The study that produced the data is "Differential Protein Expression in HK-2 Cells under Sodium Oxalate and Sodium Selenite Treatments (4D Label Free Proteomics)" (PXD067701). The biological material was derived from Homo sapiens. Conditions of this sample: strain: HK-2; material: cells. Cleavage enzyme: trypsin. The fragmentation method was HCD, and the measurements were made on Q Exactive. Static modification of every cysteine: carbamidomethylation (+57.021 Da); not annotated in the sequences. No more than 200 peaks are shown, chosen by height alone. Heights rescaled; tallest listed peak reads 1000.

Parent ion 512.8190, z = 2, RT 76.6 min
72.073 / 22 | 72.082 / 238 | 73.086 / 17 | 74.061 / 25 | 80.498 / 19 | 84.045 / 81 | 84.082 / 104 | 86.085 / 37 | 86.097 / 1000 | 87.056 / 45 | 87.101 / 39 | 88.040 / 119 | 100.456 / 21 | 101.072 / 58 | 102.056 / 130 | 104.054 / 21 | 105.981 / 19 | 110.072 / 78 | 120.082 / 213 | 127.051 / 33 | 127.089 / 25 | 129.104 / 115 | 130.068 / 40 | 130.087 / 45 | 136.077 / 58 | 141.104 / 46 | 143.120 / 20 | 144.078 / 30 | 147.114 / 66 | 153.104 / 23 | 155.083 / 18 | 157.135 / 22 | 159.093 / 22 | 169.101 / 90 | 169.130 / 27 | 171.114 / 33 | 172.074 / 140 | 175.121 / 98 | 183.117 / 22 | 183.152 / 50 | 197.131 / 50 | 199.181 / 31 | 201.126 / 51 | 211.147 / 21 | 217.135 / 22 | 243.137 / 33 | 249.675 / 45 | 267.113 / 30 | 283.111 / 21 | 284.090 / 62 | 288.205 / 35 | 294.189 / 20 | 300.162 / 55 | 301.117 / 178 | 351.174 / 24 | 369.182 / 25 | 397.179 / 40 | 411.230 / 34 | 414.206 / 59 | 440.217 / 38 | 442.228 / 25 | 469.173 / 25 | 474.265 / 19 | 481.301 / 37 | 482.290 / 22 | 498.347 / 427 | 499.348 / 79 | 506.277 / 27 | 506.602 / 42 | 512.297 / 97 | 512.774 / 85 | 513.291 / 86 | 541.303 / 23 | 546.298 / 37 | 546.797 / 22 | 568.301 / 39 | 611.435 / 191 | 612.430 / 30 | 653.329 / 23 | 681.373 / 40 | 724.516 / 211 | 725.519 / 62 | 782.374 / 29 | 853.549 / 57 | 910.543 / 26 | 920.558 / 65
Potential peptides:
- NGELLPILR, confident
Modified residues: none; Calculated mass: 1023.6077 Da; Precursor mass error: +15.4 ppm; Matched intensity: 52%; Bonds covered: 6 of 8; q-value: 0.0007; Taxon: Homo sapiens; Residues whose order the peaks leave open: N1-G2, P6-I7
Assigned peaks: 86.097 immonium L/I | 498.347 y4 | 724.516 y6 | 611.435 y5 | 301.117 b3 | 172.074 b2 | 102.056 immonium E | 175.121 y1 | 84.045 immonium E-H2O | 499.348 y4 isotope | 725.519 y6 isotope | 284.090 b3-NH3 | 414.206 b4 | 853.549 y7 | 183.152 int LP-CO | 249.675 y4++ | 87.056 a1 | 397.179 b4-NH3 | 87.101 immonium L/I isotope | 288.205 y2 | 243.137 int EL | 144.078 a2 | 283.111 b3-H2O | 211.147 int LP